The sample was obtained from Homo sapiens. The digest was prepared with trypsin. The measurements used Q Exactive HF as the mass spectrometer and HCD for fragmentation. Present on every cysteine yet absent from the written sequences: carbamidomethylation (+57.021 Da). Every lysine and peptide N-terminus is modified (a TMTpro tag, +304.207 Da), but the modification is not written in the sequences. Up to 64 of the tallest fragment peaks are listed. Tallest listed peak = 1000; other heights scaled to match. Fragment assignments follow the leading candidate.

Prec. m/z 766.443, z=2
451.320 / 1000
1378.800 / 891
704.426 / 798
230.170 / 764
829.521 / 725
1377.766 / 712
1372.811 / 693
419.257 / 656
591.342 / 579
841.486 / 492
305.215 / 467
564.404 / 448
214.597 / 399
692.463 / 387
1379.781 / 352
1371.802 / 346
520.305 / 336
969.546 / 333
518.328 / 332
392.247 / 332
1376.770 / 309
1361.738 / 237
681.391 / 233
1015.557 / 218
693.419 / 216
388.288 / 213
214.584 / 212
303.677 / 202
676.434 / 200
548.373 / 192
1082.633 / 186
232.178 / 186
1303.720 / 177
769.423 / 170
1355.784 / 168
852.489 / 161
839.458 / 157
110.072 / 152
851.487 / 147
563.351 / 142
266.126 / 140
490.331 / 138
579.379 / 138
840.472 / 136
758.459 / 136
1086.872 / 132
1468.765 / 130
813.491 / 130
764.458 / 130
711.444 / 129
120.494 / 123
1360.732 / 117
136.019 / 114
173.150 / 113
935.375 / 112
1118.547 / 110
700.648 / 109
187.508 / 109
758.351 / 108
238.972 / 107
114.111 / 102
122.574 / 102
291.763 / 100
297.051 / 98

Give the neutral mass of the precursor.
1530.871 Da, found by subtracting 1.00728 from the m/z and multiplying the difference by 2.

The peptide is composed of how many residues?
The peptide has 8 residues.

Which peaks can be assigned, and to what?
y1 +K 451.320
y2 +Q 579.379
y3 +N 693.419
y4 +A 764.458
y5 +S 851.487
b1 +N 419.257
b2 +V 518.328
b3 +Y 681.391
b5 +SA 839.458
a2 490.331
intact tag 305.215
y5+i 852.489

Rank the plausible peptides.
#1 NVYSANQK (confidence 99%)
Likely co-fragmented peptide: SQAIHQLK, 2+, precursor 766.97. Ions: b2 520.305, y2 564.404, b3 591.342, y3 692.463, b4 704.426, y4 829.521, b5 841.486, b6 969.546, b7 1082.633